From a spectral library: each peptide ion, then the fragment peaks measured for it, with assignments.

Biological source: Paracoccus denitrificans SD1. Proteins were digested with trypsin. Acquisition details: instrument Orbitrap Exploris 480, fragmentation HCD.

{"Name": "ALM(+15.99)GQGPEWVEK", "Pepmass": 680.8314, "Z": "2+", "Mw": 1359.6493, "m_z": [101.071, 110.072, 120.048, 129.102, 130.087, 136.076, 147.113, 157.133, 159.092, 175.119, 185.128, 199.181, 205.064, 222.091, 227.175, 249.160, 258.144, 261.128, 267.108, 269.124, 276.155, 332.164, 333.123, 375.224, 380.192, 400.255, 406.211, 414.214, 471.292, 541.783, 542.285, 543.255, 548.257, 556.771, 561.302, 580.257, 588.768, 598.828, 632.334, 633.337, 648.829, 657.354, 672.328, 703.372, 704.376, 786.398, 787.397, 816.456, 817.459, 844.419, 945.501, 946.502, 949.467, 955.457, 972.479, 1012.473, 1029.499, 1063.511, 1064.496, 1083.560, 1112.531, 1134.549, 1135.537, 1176.536], "intensity": [110, 584, 71, 159, 117, 196, 295, 542, 91, 177, 479, 410, 160, 100, 273, 189, 239, 86, 237, 75, 259, 159, 277, 220, 80, 266, 114, 221, 78, 214, 999, 132, 125, 186, 237, 83, 143, 85, 77, 77, 145, 201, 104, 197, 214, 177, 283, 240, 373, 870, 274, 537, 106, 114, 91, 77, 812, 84, 78, 205, 105, 196, 125, 136], "assignment": ["immonium Q", "", "", "y(1)-H2O", "y(1)-NH3", "", "y(1)", "a(2)", "immonium W", "", "b(2)", "", "", "", "", "", "y(2)-H2O", "", "", "", "y(2)", "b(3)", "internal M(+15.99)GQ", "y(3)", "", "", "", "", "", "", "", "", "", "y(10)-CH4SO++", "y(4)", "y(10)-NH3++", "y(10)++", "", "", "", "precursor-CH4SO++", "", "", "", "", "", "y(6)", "", "", "y(7)", "", "", "", "y(8)-NH3", "y(8)", "y(9)-NH3", "y(9)", "", "", "", "y(10)-CH4SO", "", "", "y(10)"]}
P(correct): 99%

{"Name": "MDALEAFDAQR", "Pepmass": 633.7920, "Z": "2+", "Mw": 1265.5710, "m_z": [97.364, 101.071, 102.055, 104.053, 110.072, 113.071, 115.087, 120.081, 136.076, 143.082, 157.134, 175.119, 185.129, 185.165, 187.071, 189.069, 201.069, 213.160, 219.080, 243.109, 243.134, 247.075, 288.203, 300.155, 318.112, 374.214, 378.198, 385.190, 403.199, 430.278, 489.240, 532.233, 533.293, 560.743, 573.373, 593.341, 608.288, 636.309, 671.418, 679.329, 688.399, 707.347, 742.458, 759.435, 769.238, 779.418, 792.407, 812.428, 818.378, 836.389, 841.526, 868.304, 879.467, 888.484, 894.445, 907.442, 912.569, 940.471, 949.472, 959.519, 1020.512, 1031.496, 1054.504, 1135.534], "intensity": [77, 156, 93, 314, 673, 67, 86, 179, 65, 79, 181, 344, 149, 485, 64, 64, 61, 247, 105, 92, 64, 785, 98, 67, 999, 312, 66, 98, 92, 67, 149, 106, 257, 66, 102, 99, 102, 363, 70, 185, 138, 800, 117, 188, 91, 148, 101, 115, 123, 916, 100, 74, 68, 95, 179, 91, 91, 83, 323, 80, 224, 87, 334, 168], "assignment": ["", "immonium Q", "immonium E", "immonium M", "", "", "", "immonium F", "", "", "internal AL-CO", "y(1)", "internal AL", "", "internal DA", "", "", "", "a(2)", "", "internal LE", "b(2)", "", "internal DAL", "b(3)", "y(3)", "", "", "", "", "y(4)", "", "", "", "", "", "", "y(5)", "", "", "", "y(6)", "", "", "", "", "", "", "y(7)-H2O", "y(7)", "", "", "", "", "", "", "", "", "y(8)", "", "y(9)", "", "", "y(10)"]}
P(correct): 99%

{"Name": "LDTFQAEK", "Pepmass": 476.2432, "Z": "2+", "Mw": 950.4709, "m_z": [70.066, 72.082, 74.061, 84.045, 84.081, 86.097, 86.101, 87.056, 88.040, 97.365, 101.071, 102.055, 104.053, 110.072, 120.081, 129.102, 130.086, 136.076, 143.118, 147.113, 149.045, 157.133, 159.076, 167.055, 171.112, 175.119, 183.113, 185.165, 187.071, 187.144, 200.102, 201.123, 204.133, 213.160, 216.098, 217.081, 221.085, 221.129, 225.043, 229.118, 239.095, 246.155, 258.144, 265.118, 276.156, 293.112, 295.103, 299.062, 313.114, 329.144, 347.194, 369.121, 395.203, 457.238, 458.222, 527.284, 607.285, 622.318, 660.339, 722.307, 723.368, 820.389, 821.380, 838.394], "intensity": [82, 152, 42, 43, 51, 999, 15, 13, 23, 40, 48, 35, 13, 51, 99, 94, 41, 89, 24, 81, 21, 32, 22, 51, 13, 73, 102, 39, 26, 23, 28, 314, 13, 13, 24, 22, 36, 29, 56, 183, 117, 52, 27, 31, 23, 22, 70, 61, 29, 13, 89, 68, 45, 21, 53, 51, 84, 68, 40, 13, 181, 52, 32, 156], "assignment": ["", "", "immonium T", "immonium E-H2O", "immonium K-NH3", "immonium L/I", "", "", "immonium D", "", "immonium Q", "immonium E", "", "", "immonium F", "y(1)-H2O", "y(1)-NH3", "", "", "y(1)", "", "", "", "", "", "", "", "", "", "", "internal QA", "a(2)", "", "", "", "internal DT", "", "", "", "b(2)", "", "", "y(2)-H2O", "", "y(2)", "", "", "", "", "internal QAE", "y(3)", "", "", "y(4)-H2O", "y(4)-NH3", "", "", "y(5)", "", "", "y(6)", "y(7)-H2O", "", "y(7)"]}
P(correct): 99%

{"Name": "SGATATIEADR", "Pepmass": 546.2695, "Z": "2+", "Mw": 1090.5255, "m_z": [84.045, 84.081, 86.097, 97.365, 101.071, 110.072, 112.088, 117.066, 129.102, 136.076, 145.061, 145.097, 147.113, 155.081, 158.092, 171.076, 173.092, 175.119, 185.165, 213.161, 215.140, 216.098, 217.082, 242.114, 245.078, 256.129, 271.141, 281.124, 290.147, 299.135, 317.146, 322.152, 332.137, 341.193, 341.695, 342.190, 350.148, 361.182, 370.172, 388.184, 388.350, 417.261, 423.727, 429.718, 440.707, 453.211, 456.235, 465.238, 471.217, 479.244, 490.224, 531.276, 537.262, 544.324, 603.308, 626.344, 704.358, 711.844, 743.350, 757.384, 775.395, 846.448, 876.443, 947.472], "intensity": [52, 120, 310, 88, 75, 516, 44, 140, 172, 178, 719, 186, 52, 111, 50, 337, 344, 601, 77, 43, 68, 468, 59, 48, 73, 43, 65, 56, 61, 319, 206, 138, 61, 44, 59, 145, 259, 180, 213, 55, 48, 43, 156, 178, 72, 133, 56, 162, 119, 80, 480, 126, 158, 45, 541, 43, 999, 57, 601, 135, 909, 46, 453, 63], "assignment": ["immonium E-H2O", "", "immonium L/I", "", "", "", "immonium R-NH3", "a(2)", "", "", "b(2)", "internal AT-CO", "", "internal AT-H2O", "y(1)-NH3", "", "internal AT", "y(1)", "", "", "internal TI", "b(3)", "", "", "", "", "", "", "y(2)", "b(4)-H2O", "b(4)", "", "", "", "", "", "", "y(3)", "b(5)-H2O", "b(5)", "", "", "", "y(8)-H2O++", "", "", "", "y(9)-H2O++", "b(6)-H2O", "", "y(4)", "", "precursor-H2O++", "", "y(5)", "", "y(6)", "", "", "y(7)-H2O", "y(7)", "", "y(8)", "y(9)"]}
P(correct): 99%

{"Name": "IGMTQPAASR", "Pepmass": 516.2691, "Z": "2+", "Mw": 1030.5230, "m_z": [72.081, 74.061, 75.056, 84.045, 84.081, 86.097, 97.363, 101.072, 104.053, 110.072, 112.087, 115.087, 129.066, 129.102, 136.076, 143.118, 147.113, 155.082, 157.134, 169.060, 171.113, 175.119, 186.087, 187.108, 189.069, 199.180, 201.087, 205.101, 212.102, 214.119, 226.120, 227.175, 230.114, 233.095, 242.149, 284.088, 288.171, 301.115, 303.178, 343.208, 355.161, 370.692, 385.189, 400.168, 409.713, 457.251, 501.025, 501.278, 507.267, 556.287, 572.275, 604.301, 612.313, 620.280, 629.334, 660.823, 675.342, 686.324, 730.386, 803.402, 804.391, 805.382, 861.428, 918.446], "intensity": [129, 35, 73, 24, 60, 999, 74, 85, 285, 91, 23, 23, 55, 88, 61, 27, 23, 20, 19, 19, 131, 247, 32, 26, 23, 138, 21, 21, 20, 19, 20, 34, 65, 20, 31, 25, 21, 20, 26, 33, 19, 18, 28, 32, 21, 23, 22, 685, 33, 18, 26, 21, 24, 34, 160, 28, 29, 29, 157, 29, 114, 35, 25, 272], "assignment": ["", "immonium T", "", "immonium Q-NH3", "", "immonium L/I", "", "immonium Q", "immonium M", "", "immonium R-NH3", "", "", "", "", "a(2)", "", "", "", "", "b(2)", "y(1)", "", "", "internal GM", "", "", "internal MT-CO", "internal TQ-H2O", "", "internal QP", "", "internal TQ", "internal MT", "", "", "", "", "", "", "", "", "b(4)-H2O", "", "", "", "", "y(5)", "precursor-H2O++", "", "", "", "y(6)-NH3", "", "y(6)", "", "", "", "y(7)", "", "", "", "y(8)", "y(9)"]}
P(correct): 99%